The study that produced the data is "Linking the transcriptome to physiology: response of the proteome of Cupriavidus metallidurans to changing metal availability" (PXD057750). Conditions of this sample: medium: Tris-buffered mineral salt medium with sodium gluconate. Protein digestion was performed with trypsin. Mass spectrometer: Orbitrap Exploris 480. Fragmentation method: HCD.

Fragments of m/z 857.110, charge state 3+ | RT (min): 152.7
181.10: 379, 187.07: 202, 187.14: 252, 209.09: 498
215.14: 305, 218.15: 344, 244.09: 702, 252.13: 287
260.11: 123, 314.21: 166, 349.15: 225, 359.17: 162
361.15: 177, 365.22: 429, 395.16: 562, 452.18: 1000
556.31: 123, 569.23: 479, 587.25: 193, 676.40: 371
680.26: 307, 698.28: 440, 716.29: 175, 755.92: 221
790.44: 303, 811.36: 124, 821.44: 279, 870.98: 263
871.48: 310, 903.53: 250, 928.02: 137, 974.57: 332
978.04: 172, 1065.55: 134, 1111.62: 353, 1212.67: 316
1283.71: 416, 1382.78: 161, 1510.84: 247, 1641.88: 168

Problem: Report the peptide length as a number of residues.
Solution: It contains 25 residues.

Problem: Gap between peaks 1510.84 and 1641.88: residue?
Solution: Here the gap is 131.04, a match for methionine (M) with its residue mass of 131.04.

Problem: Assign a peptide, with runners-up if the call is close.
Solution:
  (-17.03)-QPADGYTIVMGAVATHAINPTLFAK, high, 99%

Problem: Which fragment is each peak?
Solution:
  452.18 b5
  244.09 int ADG
  395.16 b4
  209.09 b2
  698.28 b7-H2O
  365.22 y3
  1283.71 y12
  181.10 a2
  676.40 y6
  1111.62 y10
  218.15 y2
  974.57 y9
  1212.67 y11
  871.48 y17++ isotope
  215.14 int TI
  790.44 y7
  252.13 a3
  821.44 y16++
  870.98 y17++
  187.14 int TI-CO
  903.53 y8
  1510.84 y15
  755.92 y15++
  187.07 int AD
  716.29 b7
  978.04 y19++
  1641.88 y16
  314.21 int TIV
  359.17 int VMGA
  1382.78 y13
  811.36 b8-H2O
  260.11 int MGA
  556.31 y10++

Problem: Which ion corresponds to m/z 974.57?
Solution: The peak at m/z 974.57 comes from y9, that is, the last 9 residues (AINPTLFAK), charge 1+.

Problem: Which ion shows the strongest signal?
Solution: m/z 452.18 is due to b5, that is, the first 5 residues (QPADG), charge 1+.